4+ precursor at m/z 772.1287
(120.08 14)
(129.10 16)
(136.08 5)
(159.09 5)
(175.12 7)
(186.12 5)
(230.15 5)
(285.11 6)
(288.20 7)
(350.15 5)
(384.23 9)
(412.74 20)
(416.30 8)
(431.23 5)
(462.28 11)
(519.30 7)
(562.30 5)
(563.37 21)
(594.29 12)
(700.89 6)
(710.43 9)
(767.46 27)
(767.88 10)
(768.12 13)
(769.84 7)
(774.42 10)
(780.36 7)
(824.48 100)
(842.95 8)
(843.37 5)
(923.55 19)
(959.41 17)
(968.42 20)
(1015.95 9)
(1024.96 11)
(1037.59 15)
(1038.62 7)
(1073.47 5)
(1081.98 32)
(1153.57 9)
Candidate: GGSTKYWSGNSEFHFYSINVGGFFKLR (very high, 99%)
PTMs: none | Formula: C145H201N37O39 | Theoretical neutral mass: 3084.4882 Da | Precursor error: -0.8 ppm | Explained intensity: 94% | Bonds covered: 16 of 26 | From protein: Tumor necrosis factor ligand superfamily member 11 (TNFSF11, O14788) | Protein positions: 258-284 | Organism: Homo sapiens | Observed mass: 3084.486 Da | Residues the ladder does not order: G1-K5, S8-F13, Y16-S17
Annotation:
| m/z | ion |
|---|---|
| 175.12 | y1 |
| 288.20 | y2 |
| 416.30 | y3 |
| 563.37 | y4 |
| 710.43 | y5 |
| 767.46 | y6 |
| 384.23 | y6^2 |
| 824.48 | y7 |
| 412.74 | y7^2 |
| 923.55 | y8 |
| 462.28 | y8^2 |
| 1037.59 | y9 |
| 519.30 | y9^2 |
| 700.89 | y12^2 |
| 774.42 | y13^2 |
| 842.95 | y14^2 |
| 562.30 | y14^3 |
| 1153.57 | y20^2 |
| 431.23 | b5 |
| 594.29 | b6 |
| 780.36 | b7 |
| 769.84 | b14^2 |
| 843.37 | b15^2 |
| 968.42 | b17^2 |
| 1024.96 | b18^2 |
| 1081.98 | b19^2 |
| 959.41 | b17-H2O^2 |
| 1015.95 | b18-H2O^2 |
| 1073.47 | b19-NH3^2 |
| 767.88 | parent-NH3^4 |
| 230.15 | TK internal |
| 350.15 | YW internal |
| 120.08 | Imm-F |
| 136.08 | Imm-Y |
| 159.09 | Imm-W |
| 768.12 | parent-NH3^4 M+1 |

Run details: Origin (species): Homo sapiens. The digest was prepared with trypsin. Fragmented by HCD.